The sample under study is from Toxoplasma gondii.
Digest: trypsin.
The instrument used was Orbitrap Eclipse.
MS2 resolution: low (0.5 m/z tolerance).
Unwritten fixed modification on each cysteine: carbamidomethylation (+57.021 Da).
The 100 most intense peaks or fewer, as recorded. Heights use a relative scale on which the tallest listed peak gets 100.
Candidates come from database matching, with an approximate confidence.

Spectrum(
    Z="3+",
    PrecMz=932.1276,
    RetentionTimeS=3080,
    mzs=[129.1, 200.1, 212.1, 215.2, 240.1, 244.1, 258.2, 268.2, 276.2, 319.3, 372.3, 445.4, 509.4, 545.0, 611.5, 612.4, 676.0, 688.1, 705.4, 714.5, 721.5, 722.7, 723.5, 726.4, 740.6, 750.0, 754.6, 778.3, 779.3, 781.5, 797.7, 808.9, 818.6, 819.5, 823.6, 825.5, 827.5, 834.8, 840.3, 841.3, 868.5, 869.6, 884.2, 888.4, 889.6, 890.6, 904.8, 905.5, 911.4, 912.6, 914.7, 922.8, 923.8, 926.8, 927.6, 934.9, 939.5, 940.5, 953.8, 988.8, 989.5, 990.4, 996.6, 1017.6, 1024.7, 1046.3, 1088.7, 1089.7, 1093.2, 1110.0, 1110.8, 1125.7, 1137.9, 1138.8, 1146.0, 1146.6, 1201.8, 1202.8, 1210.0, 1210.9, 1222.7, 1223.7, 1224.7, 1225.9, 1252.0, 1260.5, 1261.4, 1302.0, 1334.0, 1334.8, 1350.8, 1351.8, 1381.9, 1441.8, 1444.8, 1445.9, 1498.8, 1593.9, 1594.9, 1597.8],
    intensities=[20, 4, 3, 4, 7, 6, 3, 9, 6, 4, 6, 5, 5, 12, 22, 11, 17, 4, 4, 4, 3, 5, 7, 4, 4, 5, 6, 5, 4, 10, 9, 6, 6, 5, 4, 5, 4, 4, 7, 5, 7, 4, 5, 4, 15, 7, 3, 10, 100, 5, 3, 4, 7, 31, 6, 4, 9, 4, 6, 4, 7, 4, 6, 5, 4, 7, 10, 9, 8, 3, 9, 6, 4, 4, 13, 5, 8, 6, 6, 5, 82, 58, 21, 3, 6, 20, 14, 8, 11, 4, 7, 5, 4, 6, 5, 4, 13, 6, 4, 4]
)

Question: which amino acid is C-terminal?
Arginine [R].

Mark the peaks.
* 319.3 = y3
* 611.5 = y5
* 726.4 = y6
* 939.5 = y8
* 1125.7 = y10
* 1222.7 = y11
* 1350.8 = y12
* 676.0 = y12++
* 1593.9 = y14
* 797.7 = y14++
* 1146.0 = y21++
* 1260.5 = y23++
* 1334.0 = y24++
* 276.2 = b2
* 705.4 = b6
* 818.6 = b7
* 1017.6 = b9
* 509.4 = b9++
* 1088.7 = b10
* 545.0 = b10++
* 1201.8 = b11
* 1444.8 = b13
* 258.2 = b2-H2O
* 889.6 = b8 or y16++
* 612.4 = y5 M+1
* 940.5 = y8 M+1
* 1089.7 = b10 M+1
* 1202.8 = b11 M+1
* 1223.7 = y11 M+1
* 1351.8 = y12 M+1
* 1445.9 = b13 M+1
* 1594.9 = y14 M+1

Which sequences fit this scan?
KM(+15.99)TQAELAQAINEKPSVVNDYESGR
Confidence: high

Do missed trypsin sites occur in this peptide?
Yes, 1: after K1.

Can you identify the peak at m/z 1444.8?
m/z 1444.8 is assigned as b13, that is, the first 13 residues (KMTQAELAQAINE), charge 1+.

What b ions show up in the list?
b2, b6, b7, b9, b10, b11 and b13.